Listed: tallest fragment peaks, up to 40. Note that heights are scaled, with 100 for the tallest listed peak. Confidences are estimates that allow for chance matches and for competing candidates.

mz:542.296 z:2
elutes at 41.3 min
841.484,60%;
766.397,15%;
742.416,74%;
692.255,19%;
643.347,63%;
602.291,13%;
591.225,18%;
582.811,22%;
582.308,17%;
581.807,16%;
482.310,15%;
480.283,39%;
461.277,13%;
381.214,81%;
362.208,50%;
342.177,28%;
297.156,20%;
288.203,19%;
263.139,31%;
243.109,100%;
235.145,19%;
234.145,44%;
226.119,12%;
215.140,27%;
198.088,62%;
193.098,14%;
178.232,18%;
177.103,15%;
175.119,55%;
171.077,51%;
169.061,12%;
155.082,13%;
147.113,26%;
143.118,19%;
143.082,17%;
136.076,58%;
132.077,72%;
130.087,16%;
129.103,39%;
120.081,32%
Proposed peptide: [+57.0215]-GQVVYVFSK
Conf.: 70%
What each peak is: 120.081 (imm. F), 129.103 (y1-H2O), 130.087 (y1-NH3), 136.076 (imm. Y), 147.113 (y1), 234.145 (y2), 235.145 (internal VY-CO), 243.109 (b2), 263.139 (internal VY), 342.177 (b3), 362.208 (internal VVY), 381.214 (y3), 461.277 (internal VVYV), 480.283 (y4), 643.347 (y5), 742.416 (y6), 841.484 (y7)

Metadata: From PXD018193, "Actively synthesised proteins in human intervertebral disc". Species sampled: Homo sapiens. Sample conditions: material: nucleus pulposus; treatment: ex vivo explant culture with heavy arginine and lysine in hypoxia (1% oxygen); time: 7 days; medium: arginine- and lysine-free alpha-MEM with 10% dialysed FBS, Arg6 and Lys4. The enzyme used for digestion was trypsin. The peptide ions were fragmented by HCD; the mass spectrometer was Orbitrap Fusion Lumos.